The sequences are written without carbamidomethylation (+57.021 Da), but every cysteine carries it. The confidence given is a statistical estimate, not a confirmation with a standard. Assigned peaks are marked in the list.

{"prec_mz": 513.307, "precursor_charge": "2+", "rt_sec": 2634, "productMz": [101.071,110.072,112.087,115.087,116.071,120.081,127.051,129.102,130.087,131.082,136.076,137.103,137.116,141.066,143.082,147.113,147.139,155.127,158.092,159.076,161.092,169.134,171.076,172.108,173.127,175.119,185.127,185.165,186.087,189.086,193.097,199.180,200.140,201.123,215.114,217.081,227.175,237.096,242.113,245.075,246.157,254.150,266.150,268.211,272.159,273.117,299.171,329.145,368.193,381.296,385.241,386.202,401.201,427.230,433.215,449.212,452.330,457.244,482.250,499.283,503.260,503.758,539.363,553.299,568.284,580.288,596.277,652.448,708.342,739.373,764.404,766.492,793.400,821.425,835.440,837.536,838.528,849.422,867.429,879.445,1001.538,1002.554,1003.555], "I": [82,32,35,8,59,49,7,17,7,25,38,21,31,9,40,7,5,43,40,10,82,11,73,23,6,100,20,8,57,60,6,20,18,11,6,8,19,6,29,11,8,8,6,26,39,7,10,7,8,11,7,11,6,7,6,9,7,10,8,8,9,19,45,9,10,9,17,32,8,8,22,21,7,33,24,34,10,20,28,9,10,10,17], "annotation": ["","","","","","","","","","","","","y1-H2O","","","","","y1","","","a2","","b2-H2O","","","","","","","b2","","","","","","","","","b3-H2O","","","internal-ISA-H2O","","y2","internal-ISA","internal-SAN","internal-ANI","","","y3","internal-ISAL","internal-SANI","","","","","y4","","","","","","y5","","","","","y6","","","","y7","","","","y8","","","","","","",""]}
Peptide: TSANISALIK(+8) - 99%
Molecular formula: C38[13C]6H80N10[15N]2O15 | Backbone bonds with an ion: 8 of 9 | Precursor neutral mass: 1024.599 Da | Order not shown by the fragments: T1-S2

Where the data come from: Organism: Homo sapiens. Enzyme: trypsin. MS/MS on Q Exactive, fragmentation by HCD.